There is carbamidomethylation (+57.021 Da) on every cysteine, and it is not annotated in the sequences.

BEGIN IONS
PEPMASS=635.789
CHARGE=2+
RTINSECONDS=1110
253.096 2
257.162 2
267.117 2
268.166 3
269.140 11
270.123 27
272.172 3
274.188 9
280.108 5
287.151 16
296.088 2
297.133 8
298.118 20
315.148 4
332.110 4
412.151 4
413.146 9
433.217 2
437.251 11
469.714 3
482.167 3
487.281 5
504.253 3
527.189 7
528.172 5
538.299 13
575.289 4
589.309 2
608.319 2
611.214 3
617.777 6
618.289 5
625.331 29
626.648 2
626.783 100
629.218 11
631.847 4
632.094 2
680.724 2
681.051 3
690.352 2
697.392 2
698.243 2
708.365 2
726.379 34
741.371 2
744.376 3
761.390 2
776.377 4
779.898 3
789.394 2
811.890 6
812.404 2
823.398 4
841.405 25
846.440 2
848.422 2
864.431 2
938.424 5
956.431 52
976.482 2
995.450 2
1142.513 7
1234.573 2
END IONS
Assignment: QWDDTSTYVR, 99%
Modifications: none
Molecular formula: C55H79N15O20
Calculated mass: 1269.5626 Da
Matched intensity: 72%
Protein: Aconitate hydratase (acnA, Q1DCK3)
Protein positions: 649-658
Species: Myxococcus xanthus
Peptide ends: one end was not made by the enzyme
What each peak is: [(274.188, "y2"), (437.251, "y3"), (538.299, "y4"), (625.331, "y5"), (726.379, "y6"), (841.405, "y7"), (956.431, "y8"), (1142.513, "y9"), (315.148, "b2"), (257.162, "y2-NH3"), (708.365, "y6-H2O"), (823.398, "y7-H2O"), (938.424, "y8-H2O"), (469.714, "y8-H2O^2+"), (297.133, "b2-H2O"), (298.118, "b2-NH3"), (413.146, "b3-NH3"), (527.189, "b4-H2O"), (528.172, "b4-NH3"), (629.218, "b5-NH3"), (287.151, "a2"), (626.783, "prec-H2O^2+"), (332.110, "int DDT")]

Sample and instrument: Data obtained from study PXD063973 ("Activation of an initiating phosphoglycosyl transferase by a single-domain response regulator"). Organism(s): Myxococcus xanthus DK 1622. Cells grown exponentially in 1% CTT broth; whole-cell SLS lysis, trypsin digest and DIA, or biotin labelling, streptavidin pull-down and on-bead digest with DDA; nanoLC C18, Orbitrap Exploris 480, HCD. The sample: strain: DK1622 background; material: cells. The protease used was trypsin. Fragment spectra were generated by HCD and measured on Orbitrap Exploris 480.